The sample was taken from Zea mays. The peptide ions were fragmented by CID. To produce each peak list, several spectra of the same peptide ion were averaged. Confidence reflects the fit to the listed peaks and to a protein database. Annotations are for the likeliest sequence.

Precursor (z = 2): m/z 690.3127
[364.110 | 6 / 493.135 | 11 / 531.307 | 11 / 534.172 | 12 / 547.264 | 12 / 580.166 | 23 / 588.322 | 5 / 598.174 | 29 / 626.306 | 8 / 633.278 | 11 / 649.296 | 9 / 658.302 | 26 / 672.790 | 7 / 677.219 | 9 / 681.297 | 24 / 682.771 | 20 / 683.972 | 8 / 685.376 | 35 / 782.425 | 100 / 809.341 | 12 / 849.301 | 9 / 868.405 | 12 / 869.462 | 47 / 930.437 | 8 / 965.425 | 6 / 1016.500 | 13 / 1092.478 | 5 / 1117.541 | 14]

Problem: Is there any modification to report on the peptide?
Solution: Yes: oxidation on M2 and oxidation on M4.

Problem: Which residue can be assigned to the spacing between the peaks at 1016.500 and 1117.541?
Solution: Peak-to-peak difference 101.041; matches threonine (T), residue mass 101.048.

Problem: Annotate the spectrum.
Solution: 531.307: y5, 588.322: y6 +G, 685.376: y7 +P, 782.425: y8 +P, 869.462: y9 +S, 1016.500: y10 +M(ox), 1117.541: y11 +T, 364.110: b3 +DM(ox)T, 598.174: b5 +M(ox)S, 849.301: b8 +PPG, 493.135: b4-H2O, 534.172: b5-CH4SO, 580.166: b5-H2O, 677.219: b6-H2O, 658.302: prec-CH4SO++, 681.297: prec-H2O++

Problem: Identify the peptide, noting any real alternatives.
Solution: DM(ox)TM(ox)SPPGPSTVK
Match confidence: 99%

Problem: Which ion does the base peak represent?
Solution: The m/z 782.425 peak is y8, meaning the last 8 residues (PPGPSTVK), charge 1+.